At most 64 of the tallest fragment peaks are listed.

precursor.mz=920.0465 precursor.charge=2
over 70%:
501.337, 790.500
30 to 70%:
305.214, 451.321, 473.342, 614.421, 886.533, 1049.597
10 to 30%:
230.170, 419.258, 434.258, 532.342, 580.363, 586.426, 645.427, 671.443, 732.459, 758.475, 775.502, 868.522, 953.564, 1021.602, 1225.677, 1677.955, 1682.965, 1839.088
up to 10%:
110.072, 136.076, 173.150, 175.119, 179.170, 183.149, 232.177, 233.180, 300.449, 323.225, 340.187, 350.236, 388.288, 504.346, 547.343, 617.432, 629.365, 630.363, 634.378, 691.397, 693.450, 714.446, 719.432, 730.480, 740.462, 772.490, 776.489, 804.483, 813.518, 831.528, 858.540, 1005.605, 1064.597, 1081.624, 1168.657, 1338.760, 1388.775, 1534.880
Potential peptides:
1) (tmtpro)-PVIGSQYPLEK(tmtpro) [confident, 99%]
PTMs: a TMTpro tag on the N-terminus and a TMTpro tag on K11
Elemental formula: C73[13C]14H141N15[15N]4O23
Calculated monoisotopic mass: 1838.0799 Da
Precursor error: -0.8 ppm
Share of listed intensity explained: 69%
Bond coverage: 9 of 10
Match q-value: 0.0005
Source protein: Quinone oxidoreductase (CRYZ, Q08257)
Organism: Homo sapiens
Precursor neutral mass: 1838.078 Da
Peak assignments:
790.500 → y4+
501.337 → b2+
451.321 → y1+
614.421 → b3+
886.533 → b6+
305.214 → cleaved tag
473.342 → a2+
1049.597 → b7+
1839.088 → precursor+
953.564 → y5+
580.363 → y2+
1225.677 → y8+
1021.602 → a7+
758.475 → b5+
671.443 → b4+
586.426 → a3+
868.522 → b6-H2O+
1338.760 → y9+
858.540 → a6+
1168.657 → y7+
1388.775 → b10+
730.480 → a5+
693.450 → y3+
1081.624 → y6+
740.462 → b5-H2O+
136.076 → Imm-Y
340.187 → int. PLE
772.490 → y4-H2O+
1064.597 → y6-NH3+

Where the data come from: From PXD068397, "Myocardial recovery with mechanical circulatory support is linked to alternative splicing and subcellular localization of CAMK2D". Sample source (organism): Homo sapiens. Proteins were digested with trypsin. The mass spectrometer was Q Exactive HF-X. Charge deconvolution was applied to those fragments whose charge was readable.